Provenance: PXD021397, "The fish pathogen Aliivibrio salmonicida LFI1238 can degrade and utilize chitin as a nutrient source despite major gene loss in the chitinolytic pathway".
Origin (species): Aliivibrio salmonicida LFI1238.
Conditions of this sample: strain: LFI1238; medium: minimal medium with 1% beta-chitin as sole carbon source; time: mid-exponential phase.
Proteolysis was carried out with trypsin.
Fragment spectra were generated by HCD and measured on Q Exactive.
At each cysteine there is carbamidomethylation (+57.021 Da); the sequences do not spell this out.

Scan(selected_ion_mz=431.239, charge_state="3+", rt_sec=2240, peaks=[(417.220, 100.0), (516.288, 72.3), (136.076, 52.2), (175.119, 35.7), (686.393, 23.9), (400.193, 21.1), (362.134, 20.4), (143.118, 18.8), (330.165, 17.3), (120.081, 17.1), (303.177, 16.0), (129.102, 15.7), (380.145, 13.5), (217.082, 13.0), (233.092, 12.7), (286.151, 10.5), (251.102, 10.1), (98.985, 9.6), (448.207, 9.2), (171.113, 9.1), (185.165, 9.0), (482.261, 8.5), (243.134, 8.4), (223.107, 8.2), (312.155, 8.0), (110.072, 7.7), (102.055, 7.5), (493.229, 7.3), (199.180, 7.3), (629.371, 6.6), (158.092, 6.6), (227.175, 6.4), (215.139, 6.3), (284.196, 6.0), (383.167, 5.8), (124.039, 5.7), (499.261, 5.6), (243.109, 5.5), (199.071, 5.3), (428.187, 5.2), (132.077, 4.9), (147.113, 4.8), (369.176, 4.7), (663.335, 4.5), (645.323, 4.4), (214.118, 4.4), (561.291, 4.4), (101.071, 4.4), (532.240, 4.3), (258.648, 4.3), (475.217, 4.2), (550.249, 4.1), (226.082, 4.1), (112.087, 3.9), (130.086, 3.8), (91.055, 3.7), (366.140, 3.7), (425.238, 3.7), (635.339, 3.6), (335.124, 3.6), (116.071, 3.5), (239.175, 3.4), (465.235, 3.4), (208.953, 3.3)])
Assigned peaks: 101.071 = imm(Q) | 102.055 = imm(E) | 112.087 = imm(R-NH3) | 136.076 = imm(Y) | 143.118 = int. LG-CO | 158.092 = y1-NH3 | 171.113 = int. LG | 175.119 = y1 | 199.071 = int. SE-H2O | 199.180 = int. LL-CO | 214.118 = int. VN | 215.139 = int. EL-CO | 217.082 = int. SE | 223.107 = a2 | 227.175 = int. LL | 233.092 = b2-H2O | 243.109 = int. NQ | 243.134 = int. EL | 251.102 = b2 | 258.648 = y4²⁺ | 284.196 = int. LLG | 286.151 = y2-NH3 | 303.177 = y2 | 312.155 = int. SEL-H2O | 330.165 = int. SEL | 362.134 = b3-H2O | 380.145 = b3 | 400.193 = y3-NH3 | 417.220 = y3 | 425.238 = p-H2O³⁺ | 465.235 = a4 | 475.217 = b4-H2O | 493.229 = b4 | 499.261 = y4-NH3 | 516.288 = y4 | 629.371 = y5 | 635.339 = a6 | 645.323 = b6-H2O | 663.335 = b6 | 686.393 = y6
Candidate sequences:
1. YSELLGLVNQR (prob. 0.99)
Mods: none; Elemental formula: C57H94N16O18; Calculated monoisotopic mass: 1290.6932 Da; Share of listed intensity explained: 80%; Bonds covered: 9 of 10; Protein match: Cell division protein FtsA (ftsA, B6ELH2); Position in protein: 301-311; Residues the ladder does not order: Y1-S2